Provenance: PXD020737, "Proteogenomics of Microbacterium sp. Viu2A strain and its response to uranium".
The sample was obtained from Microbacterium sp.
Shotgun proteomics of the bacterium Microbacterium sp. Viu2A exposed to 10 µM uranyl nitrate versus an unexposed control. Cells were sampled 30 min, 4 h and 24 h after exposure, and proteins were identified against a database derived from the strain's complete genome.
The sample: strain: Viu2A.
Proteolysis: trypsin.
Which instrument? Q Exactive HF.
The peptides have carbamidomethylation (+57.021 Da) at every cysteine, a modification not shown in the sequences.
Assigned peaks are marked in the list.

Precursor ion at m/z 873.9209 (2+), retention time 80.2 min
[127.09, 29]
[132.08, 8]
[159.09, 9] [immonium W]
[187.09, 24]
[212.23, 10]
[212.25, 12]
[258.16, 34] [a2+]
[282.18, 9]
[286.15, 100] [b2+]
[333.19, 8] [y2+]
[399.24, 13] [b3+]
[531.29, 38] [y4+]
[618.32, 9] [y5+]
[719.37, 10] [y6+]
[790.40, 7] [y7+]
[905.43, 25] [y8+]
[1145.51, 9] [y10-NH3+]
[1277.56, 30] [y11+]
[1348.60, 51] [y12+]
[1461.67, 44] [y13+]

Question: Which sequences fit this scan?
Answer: VWLADQEDATSPTWK (99%)

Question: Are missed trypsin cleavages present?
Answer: No.